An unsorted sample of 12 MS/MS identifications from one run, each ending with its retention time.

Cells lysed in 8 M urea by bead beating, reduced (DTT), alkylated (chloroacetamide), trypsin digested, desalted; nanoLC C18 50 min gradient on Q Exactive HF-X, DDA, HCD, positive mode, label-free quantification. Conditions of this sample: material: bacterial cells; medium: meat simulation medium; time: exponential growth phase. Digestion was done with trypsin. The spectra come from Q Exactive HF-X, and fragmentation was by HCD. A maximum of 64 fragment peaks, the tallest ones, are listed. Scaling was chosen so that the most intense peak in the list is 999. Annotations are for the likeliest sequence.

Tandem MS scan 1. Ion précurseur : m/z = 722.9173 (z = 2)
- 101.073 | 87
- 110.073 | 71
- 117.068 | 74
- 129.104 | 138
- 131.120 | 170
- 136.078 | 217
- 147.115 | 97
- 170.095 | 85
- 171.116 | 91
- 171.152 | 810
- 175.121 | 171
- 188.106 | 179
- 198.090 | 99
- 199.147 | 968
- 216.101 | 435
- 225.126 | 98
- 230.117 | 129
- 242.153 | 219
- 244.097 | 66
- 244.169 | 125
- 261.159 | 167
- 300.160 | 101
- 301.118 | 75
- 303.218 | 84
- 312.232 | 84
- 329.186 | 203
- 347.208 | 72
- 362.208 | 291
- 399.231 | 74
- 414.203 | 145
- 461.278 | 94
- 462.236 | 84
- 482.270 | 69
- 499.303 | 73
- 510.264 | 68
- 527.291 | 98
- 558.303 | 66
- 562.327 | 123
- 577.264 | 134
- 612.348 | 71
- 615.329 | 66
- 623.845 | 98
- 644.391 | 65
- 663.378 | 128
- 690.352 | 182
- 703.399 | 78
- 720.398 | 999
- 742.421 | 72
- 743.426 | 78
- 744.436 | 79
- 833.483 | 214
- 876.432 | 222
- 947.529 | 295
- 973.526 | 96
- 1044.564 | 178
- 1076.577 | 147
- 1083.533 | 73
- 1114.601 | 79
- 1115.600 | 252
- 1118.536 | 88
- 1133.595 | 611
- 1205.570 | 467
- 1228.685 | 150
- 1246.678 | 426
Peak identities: [(147.115, "y1 +K"), (261.159, "y3 +GG"), (362.208, "y4 +T"), (461.278, "y5 +V"), (562.327, "y6 +T"), (663.378, "y7 +T"), (720.398, "y8 +G"), (833.483, "y9 +I"), (947.529, "y10 +N"), (1076.577, "y11 +E"), (1133.595, "y12 +G"), (1246.678, "y13 +L"), (623.845, "y13++"), (199.147, "b2 +VV"), (312.232, "b3 +L"), (612.348, "b6 +GEN"), (129.104, "y1-H2O"), (615.329, "y13-NH3++"), (171.152, "a2"), (171.116, "int(LG)"), (198.090, "int(TGG-H2O)"), (216.101, "int(TGG)"), (244.097, "int(EN)"), (300.160, "int(LGE)"), (301.118, "int(GEN)"), (399.231, "int(VLGE)"), (414.203, "int(LGEN)")]
Match: VVLGENIGTTVTGGK
Match confidence: 0.99
RT: 44.9 min

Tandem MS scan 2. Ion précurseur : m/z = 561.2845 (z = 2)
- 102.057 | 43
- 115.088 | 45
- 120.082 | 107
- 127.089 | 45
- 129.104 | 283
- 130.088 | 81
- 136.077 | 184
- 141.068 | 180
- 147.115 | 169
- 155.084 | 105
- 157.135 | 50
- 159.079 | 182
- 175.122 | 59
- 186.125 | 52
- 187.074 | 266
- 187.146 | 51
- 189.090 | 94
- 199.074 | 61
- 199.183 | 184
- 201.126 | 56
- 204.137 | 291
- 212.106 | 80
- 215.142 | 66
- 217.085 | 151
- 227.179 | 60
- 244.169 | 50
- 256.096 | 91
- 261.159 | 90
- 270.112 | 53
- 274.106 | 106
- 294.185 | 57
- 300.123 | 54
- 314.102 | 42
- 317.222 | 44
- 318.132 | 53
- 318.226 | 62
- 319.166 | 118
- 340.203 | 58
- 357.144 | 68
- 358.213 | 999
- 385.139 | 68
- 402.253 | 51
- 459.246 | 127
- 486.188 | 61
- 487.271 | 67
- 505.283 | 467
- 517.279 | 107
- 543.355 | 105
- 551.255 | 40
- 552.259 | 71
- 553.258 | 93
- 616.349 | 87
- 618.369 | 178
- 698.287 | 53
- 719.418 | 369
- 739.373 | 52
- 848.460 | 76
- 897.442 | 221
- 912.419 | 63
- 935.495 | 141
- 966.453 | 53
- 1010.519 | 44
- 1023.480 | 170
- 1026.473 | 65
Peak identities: [(147.115, "y1 +K"), (204.137, "y2 +G"), (261.159, "y3 +G"), (358.213, "y4 +P"), (505.283, "y5 +F"), (618.369, "y6 +I"), (719.418, "y7 +T"), (848.460, "y8 +E"), (935.495, "y9 +S"), (187.074, "b2 +AD"), (274.106, "b3 +S"), (129.104, "y1-H2O"), (130.088, "y1-NH3"), (186.125, "y2-H2O"), (340.203, "y4-H2O"), (459.246, "y9-H2O++"), (256.096, "b3-H2O"), (385.139, "b4-H2O"), (486.188, "b5-H2O"), (159.079, "a2"), (127.089, "int(PG-CO)"), (155.084, "int(PG)"), (187.146, "int(TI-CO)"), (189.090, "int(SE-CO)"), (199.074, "int(SE-H2O)"), (212.106, "int(PGG)"), (215.142, "int(TI)"), (217.085, "int(SE)"), (300.123, "int(SET-H2O)"), (318.132, "int(SET)"), (102.057, "Imm-E"), (120.082, "Imm-F")]
Match: ADSETIFPGGK
Match confidence: 0.99
RT: 40.0 min

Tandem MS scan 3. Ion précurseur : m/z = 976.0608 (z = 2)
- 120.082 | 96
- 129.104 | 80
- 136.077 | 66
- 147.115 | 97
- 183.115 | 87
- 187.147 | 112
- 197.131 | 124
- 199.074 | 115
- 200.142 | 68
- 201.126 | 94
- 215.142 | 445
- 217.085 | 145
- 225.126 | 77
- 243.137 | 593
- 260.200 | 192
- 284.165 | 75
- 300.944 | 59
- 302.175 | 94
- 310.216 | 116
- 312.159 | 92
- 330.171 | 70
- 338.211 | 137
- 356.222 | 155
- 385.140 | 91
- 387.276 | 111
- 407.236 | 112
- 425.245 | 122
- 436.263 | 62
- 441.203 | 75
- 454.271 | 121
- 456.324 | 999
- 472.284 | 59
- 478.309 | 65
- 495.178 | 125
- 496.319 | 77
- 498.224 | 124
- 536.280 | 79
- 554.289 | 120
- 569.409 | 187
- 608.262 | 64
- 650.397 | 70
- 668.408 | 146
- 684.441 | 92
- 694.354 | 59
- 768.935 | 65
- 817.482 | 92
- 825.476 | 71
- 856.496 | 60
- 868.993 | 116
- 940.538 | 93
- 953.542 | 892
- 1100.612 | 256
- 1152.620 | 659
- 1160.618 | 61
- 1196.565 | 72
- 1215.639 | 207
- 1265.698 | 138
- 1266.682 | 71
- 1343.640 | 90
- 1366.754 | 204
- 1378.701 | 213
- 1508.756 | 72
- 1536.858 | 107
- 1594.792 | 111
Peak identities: [(387.276, "y3 +LVR"), (940.538, "y7"), (1152.620, "y9 +PD"), (1265.698, "y10 +I"), (1366.754, "y11 +T"), (1536.858, "y13 +GL"), (768.935, "y13++"), (825.476, "y14++ +L"), (868.993, "y15++ +S"), (215.142, "b2 +TL"), (302.175, "b3 +S"), (472.284, "b5 +LG"), (197.131, "b2-H2O"), (284.165, "b3-H2O"), (454.271, "b5-H2O"), (668.408, "b7-H2O"), (187.147, "a2"), (120.082, "Imm-F"), (136.077, "Imm-Y")]
Match: TLSLGLTIPDKFYDLVR
Match confidence: 0.99
Further peaks fit a co-eluting peptide: ELLSEYDFPGDDIPVLK (2+), giving y1 147.115, b2 243.137, y2 260.200, b3 356.222, y4 456.324, y5 569.409, y6 684.441, y9 953.542, y10 1100.612, y11 1215.639, y12 1378.701, y14 1594.792
RT: 61.7 min

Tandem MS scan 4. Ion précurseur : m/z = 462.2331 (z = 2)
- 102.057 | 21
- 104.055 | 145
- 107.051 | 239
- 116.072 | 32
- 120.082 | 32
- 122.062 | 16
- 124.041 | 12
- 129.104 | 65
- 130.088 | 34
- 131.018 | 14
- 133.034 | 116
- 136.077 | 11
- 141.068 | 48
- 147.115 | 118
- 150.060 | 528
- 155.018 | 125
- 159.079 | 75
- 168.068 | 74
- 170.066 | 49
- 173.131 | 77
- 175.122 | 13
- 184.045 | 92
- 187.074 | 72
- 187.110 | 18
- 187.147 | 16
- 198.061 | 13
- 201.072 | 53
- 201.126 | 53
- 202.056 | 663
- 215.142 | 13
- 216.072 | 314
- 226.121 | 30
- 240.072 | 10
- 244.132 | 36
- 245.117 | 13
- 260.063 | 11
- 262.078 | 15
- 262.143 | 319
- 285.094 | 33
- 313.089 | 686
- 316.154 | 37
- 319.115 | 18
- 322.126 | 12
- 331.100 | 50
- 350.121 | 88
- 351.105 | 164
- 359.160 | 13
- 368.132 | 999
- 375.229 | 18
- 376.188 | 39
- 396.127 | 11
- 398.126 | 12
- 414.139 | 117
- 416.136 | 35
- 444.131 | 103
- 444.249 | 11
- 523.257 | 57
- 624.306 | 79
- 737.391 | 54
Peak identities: [(147.115, "y1 +K"), (262.143, "y2 +D"), (376.188, "y3 +N"), (523.257, "y4 +F"), (624.306, "y5 +T"), (737.391, "y6 +L"), (187.074, "b2 +GE"), (129.104, "y1-H2O"), (130.088, "y1-NH3"), (244.132, "y2-H2O"), (245.117, "y2-NH3"), (359.160, "y3-NH3"), (159.079, "a2"), (102.057, "Imm-E"), (120.082, "Imm-F")]
Match: GELTFNDK
Match confidence: 0.99
RT: 36.5 min

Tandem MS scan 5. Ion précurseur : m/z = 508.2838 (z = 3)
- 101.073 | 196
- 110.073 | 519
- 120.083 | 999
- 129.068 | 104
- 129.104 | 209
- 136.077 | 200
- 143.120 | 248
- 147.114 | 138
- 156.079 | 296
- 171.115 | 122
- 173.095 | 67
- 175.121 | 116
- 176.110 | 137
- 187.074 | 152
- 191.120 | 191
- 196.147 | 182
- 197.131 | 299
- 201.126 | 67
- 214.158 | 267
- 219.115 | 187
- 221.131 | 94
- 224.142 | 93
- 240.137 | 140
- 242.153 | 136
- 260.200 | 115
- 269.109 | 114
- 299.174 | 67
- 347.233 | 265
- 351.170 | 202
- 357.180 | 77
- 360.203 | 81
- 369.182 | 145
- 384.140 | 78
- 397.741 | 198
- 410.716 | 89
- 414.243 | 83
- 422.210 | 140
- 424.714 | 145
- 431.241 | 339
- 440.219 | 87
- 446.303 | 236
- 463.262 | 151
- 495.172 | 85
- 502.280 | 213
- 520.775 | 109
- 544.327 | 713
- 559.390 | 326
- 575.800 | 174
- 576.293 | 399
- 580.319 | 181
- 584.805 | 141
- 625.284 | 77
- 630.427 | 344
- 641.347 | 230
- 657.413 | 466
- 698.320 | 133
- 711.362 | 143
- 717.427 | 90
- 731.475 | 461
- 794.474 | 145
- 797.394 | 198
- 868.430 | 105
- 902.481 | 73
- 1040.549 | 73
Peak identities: [(175.121, "y1 +R"), (360.203, "y3 +QG"), (431.241, "y4 +A"), (544.327, "y5 +L"), (657.413, "y6 +I"), (794.474, "y7 +H"), (397.741, "y7++"), (463.262, "y8++ +M"), (1040.549, "y9 +D"), (520.775, "y9++"), (584.805, "y10++ +Q"), (641.347, "y11++ +I"), (242.153, "b2 +QI"), (575.800, "y10-H2O++"), (576.293, "y10-NH3++"), (224.142, "b2-H2O"), (580.319, "b5-H2O"), (711.362, "b6-H2O"), (424.714, "b7-H2O++"), (101.073, "a1"), (214.158, "a2"), (502.280, "precursor-H2O+++"), (269.109, "int(MH)"), (357.180, "int(IQD)"), (384.140, "int(DMH)"), (110.073, "Imm-H")]
Match: QIIQDMHILAQGR
Match confidence: 0.99
RT: 46.8 min

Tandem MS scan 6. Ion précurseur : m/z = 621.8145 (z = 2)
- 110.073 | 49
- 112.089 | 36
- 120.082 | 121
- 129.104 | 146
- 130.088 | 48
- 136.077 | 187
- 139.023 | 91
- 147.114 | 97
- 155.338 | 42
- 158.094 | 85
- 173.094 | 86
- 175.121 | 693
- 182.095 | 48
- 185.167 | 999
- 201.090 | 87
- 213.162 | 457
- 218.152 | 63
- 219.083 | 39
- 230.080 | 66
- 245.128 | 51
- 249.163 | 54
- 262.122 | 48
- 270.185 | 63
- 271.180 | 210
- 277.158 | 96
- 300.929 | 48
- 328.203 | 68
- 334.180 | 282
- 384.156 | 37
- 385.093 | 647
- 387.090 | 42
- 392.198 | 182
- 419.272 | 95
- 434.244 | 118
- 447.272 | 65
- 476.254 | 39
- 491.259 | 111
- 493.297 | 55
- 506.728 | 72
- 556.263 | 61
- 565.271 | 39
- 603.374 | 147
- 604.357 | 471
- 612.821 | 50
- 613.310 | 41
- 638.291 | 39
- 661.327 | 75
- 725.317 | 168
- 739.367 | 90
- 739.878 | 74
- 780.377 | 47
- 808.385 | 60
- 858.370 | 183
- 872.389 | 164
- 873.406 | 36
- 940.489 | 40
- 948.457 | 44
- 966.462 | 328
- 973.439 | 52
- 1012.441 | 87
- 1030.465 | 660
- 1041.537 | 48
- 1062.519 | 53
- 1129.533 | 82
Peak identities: [(147.114, "y1 +K"), (218.152, "y2 +A"), (638.291, "y6"), (725.317, "y7 +S"), (872.389, "y8 +F"), (973.439, "y9 +T"), (1030.465, "y10 +G"), (1129.533, "y11 +V"), (565.271, "y11++"), (213.162, "b2 +IV"), (270.185, "b3 +G"), (129.104, "y1-H2O"), (130.088, "y1-NH3"), (661.327, "y7-CH4SO"), (966.462, "y10-CH4SO"), (1012.441, "y10-H2O"), (506.728, "y10-H2O++"), (556.263, "y11-H2O++"), (185.167, "a2"), (120.082, "Imm-F")]
Match: IVGTFSM[+15.9949]GSEAK
Match confidence: 0.99
RT: 33.5 min

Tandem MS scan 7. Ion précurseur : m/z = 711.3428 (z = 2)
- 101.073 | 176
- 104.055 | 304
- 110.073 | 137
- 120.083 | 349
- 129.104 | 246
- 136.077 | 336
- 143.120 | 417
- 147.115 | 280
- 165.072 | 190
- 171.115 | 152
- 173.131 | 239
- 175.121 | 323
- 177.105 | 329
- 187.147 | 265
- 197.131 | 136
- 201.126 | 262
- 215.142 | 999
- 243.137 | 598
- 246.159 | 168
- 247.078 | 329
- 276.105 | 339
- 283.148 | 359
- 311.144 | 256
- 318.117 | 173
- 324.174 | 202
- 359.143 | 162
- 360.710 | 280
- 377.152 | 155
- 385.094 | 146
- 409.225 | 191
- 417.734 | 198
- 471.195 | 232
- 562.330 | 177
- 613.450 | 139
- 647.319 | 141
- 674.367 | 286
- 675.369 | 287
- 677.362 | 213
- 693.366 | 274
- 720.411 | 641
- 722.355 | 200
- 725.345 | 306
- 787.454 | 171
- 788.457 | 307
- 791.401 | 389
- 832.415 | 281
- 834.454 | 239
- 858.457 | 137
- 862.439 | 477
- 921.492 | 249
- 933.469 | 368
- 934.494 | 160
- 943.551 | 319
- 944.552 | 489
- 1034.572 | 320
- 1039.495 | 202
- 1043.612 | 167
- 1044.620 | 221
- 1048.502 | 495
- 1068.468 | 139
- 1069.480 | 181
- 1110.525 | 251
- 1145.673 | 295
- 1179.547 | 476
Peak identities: [(147.115, "y1 +K"), (562.330, "y6"), (677.362, "y7 +D"), (791.401, "y8 +N"), (862.439, "y9 +A"), (933.469, "y10 +A"), (1048.502, "y11 +D"), (1179.547, "y12 +M"), (243.137, "b2 +EI"), (129.104, "y1-H2O"), (471.195, "b4-H2O"), (215.142, "a2"), (318.117, "int(MDA)"), (104.055, "Imm-M")]
Match: EIMDAANDTGASVK
Match confidence: 0.99
Further peaks fit a co-eluting peptide: M[+15.9949]QTVGVIGTGNIGR (2+), giving y1 175.121, b2 276.105, b3 377.152, y7 674.367, y8 787.454, y10 943.551
RT: 42.4 min

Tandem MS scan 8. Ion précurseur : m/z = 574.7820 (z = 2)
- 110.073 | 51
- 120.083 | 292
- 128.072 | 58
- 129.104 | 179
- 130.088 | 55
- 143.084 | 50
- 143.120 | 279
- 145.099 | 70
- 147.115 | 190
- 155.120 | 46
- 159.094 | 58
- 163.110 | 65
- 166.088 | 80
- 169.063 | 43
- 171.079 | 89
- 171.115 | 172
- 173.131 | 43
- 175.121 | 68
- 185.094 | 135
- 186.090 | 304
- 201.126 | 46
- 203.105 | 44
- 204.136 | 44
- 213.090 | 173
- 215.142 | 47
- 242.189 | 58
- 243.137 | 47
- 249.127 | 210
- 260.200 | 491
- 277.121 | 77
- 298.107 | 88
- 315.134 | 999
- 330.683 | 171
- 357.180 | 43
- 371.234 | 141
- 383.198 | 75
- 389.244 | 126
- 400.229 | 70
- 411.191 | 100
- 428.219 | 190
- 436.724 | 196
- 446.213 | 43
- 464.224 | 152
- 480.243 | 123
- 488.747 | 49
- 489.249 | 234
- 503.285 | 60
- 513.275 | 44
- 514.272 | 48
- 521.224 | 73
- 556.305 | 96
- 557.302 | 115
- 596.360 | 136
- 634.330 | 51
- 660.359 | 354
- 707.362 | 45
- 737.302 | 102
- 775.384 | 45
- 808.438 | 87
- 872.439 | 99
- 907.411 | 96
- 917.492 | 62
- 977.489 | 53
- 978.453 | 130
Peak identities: [(175.121, "y1 +R"), (660.359, "y5"), (330.683, "y5++"), (775.384, "y6 +D"), (872.439, "y7 +P"), (436.724, "y7++"), (277.121, "b2 +FE"), (596.360, "y5-CH4SO"), (808.438, "y7-CH4SO"), (249.127, "a2"), (120.083, "Imm-F")]
Match: FEPDPLM[+15.9949]QR
Match confidence: 0.95
RT: 41.5 min

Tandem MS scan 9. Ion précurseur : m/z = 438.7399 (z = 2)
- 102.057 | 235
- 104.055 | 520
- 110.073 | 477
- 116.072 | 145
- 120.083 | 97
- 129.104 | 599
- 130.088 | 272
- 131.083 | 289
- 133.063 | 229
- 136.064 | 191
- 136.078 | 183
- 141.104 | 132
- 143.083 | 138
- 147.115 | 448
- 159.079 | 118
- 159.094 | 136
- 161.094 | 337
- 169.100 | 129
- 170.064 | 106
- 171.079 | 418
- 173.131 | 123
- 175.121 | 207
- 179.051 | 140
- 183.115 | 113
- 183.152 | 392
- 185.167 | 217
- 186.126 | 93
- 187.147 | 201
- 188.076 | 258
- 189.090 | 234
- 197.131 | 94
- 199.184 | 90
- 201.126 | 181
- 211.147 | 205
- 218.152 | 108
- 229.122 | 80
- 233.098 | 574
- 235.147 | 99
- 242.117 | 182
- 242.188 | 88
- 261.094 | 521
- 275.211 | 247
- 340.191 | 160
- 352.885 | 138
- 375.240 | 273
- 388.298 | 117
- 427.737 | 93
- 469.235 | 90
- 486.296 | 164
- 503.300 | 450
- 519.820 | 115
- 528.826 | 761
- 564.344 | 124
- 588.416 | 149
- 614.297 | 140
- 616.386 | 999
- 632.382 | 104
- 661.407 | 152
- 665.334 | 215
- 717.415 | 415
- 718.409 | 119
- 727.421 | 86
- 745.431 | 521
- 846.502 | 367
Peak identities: [(175.121, "y1 +R"), (375.240, "y3 +SL"), (503.300, "y4 +Q"), (616.386, "y5 +L"), (745.431, "y6 +E"), (261.094, "b2 +ME"), (727.421, "y6-H2O"), (233.098, "a2"), (102.057, "Imm-E"), (104.055, "Imm-M")]
Match: MELQSLR
Match confidence: 0.99
RT: 39.8 min

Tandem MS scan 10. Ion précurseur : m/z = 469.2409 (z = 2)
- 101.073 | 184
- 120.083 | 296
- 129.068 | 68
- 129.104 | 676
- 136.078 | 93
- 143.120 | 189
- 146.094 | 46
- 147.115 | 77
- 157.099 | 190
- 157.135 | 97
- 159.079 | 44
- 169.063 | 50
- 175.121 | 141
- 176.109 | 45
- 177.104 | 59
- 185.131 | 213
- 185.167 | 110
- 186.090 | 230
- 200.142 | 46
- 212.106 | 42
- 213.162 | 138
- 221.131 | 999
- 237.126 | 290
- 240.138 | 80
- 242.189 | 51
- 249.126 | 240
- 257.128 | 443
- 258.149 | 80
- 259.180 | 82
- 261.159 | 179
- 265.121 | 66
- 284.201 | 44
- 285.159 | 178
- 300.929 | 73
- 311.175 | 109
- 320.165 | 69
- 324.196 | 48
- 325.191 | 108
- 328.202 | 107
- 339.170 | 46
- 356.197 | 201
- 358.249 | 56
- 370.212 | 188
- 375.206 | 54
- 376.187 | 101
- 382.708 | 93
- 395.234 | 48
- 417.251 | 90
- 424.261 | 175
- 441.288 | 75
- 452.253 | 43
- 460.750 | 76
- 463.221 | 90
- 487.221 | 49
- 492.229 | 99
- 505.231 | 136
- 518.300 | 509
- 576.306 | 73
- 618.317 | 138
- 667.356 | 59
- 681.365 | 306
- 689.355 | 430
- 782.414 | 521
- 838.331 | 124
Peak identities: [(147.115, "y1 +K"), (261.159, "y2 +N"), (376.187, "y3 +D"), (505.231, "y4 +E"), (618.317, "y5 +I"), (689.355, "y6 +A"), (249.126, "b2 +TF"), (320.165, "b3 +A"), (129.104, "y1-H2O"), (487.221, "y4-H2O"), (221.131, "a2"), (120.083, "Imm-F")]
Match: TFAIEDNK
Match confidence: 0.99
RT: 35.5 min

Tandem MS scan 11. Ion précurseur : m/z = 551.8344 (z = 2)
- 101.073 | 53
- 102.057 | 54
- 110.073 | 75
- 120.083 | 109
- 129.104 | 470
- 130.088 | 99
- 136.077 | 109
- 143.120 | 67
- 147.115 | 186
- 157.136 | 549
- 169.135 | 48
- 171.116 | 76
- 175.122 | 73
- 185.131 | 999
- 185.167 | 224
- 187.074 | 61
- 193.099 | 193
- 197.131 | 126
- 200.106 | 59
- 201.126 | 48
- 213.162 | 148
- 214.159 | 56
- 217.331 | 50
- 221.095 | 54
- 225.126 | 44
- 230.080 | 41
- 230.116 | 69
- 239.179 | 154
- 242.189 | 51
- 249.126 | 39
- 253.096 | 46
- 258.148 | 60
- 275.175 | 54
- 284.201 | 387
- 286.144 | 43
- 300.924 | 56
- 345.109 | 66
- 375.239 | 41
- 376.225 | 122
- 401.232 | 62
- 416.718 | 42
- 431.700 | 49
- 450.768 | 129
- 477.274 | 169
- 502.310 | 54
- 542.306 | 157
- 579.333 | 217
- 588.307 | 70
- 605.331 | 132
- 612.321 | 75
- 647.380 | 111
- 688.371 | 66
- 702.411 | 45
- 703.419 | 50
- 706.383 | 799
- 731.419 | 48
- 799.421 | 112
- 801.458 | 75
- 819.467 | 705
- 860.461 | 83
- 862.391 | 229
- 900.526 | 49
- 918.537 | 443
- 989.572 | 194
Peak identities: [(147.115, "y1 +K"), (275.175, "y2 +Q"), (376.225, "y3 +T"), (477.274, "y4 +T"), (605.331, "y5 +Q"), (706.383, "y6 +T"), (819.467, "y7 +L"), (918.537, "y8 +V"), (989.572, "y9 +A"), (185.131, "b2 +LA"), (284.201, "b3 +V"), (129.104, "y1-H2O"), (130.088, "y1-NH3"), (258.148, "y2-NH3"), (588.307, "y5-NH3"), (688.371, "y6-H2O"), (801.458, "y7-H2O"), (401.232, "y7-H2O++"), (900.526, "y8-H2O"), (450.768, "y8-H2O++"), (157.136, "a2"), (143.120, "int(AV-CO)"), (171.116, "int(AV)"), (185.167, "int(VL-CO)"), (213.162, "int(VL)"), (230.116, "int(TQ)"), (101.073, "Imm-Q")]
Match: LAVLTQTTQK
Match confidence: 0.99
RT: 37.0 min

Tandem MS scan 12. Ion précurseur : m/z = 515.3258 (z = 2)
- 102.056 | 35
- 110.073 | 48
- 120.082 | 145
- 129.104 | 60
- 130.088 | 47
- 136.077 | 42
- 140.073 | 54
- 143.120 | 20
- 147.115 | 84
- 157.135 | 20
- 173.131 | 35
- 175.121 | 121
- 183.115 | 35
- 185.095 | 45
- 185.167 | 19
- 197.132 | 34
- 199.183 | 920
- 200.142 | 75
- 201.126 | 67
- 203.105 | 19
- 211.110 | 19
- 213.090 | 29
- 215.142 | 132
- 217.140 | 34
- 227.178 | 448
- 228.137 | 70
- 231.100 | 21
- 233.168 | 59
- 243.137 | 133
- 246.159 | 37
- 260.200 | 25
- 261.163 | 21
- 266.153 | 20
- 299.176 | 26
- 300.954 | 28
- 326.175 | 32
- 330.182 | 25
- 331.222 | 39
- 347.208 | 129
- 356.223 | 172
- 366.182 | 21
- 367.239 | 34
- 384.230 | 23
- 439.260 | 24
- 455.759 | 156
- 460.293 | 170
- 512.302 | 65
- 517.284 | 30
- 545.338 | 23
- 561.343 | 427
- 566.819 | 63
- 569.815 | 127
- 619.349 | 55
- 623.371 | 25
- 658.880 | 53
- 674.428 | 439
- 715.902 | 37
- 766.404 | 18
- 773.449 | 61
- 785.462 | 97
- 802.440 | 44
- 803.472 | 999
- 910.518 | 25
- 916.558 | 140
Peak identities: [(175.121, "y1 +R"), (246.159, "y2 +A"), (347.208, "y3 +T"), (460.293, "y4 +L"), (561.343, "y5 +T"), (674.428, "y6 +L"), (803.472, "y7 +E"), (916.558, "y8 +L"), (227.178, "b2 +LL"), (356.223, "b3 +E"), (330.182, "y3-NH3"), (785.462, "y7-H2O"), (199.183, "a2"), (197.132, "int(LT-H2O)"), (215.142, "int(LT)"), (243.137, "int(LE)"), (102.056, "Imm-E")]
Match: LLELTLTAR
Match confidence: 0.98
RT: 52.5 min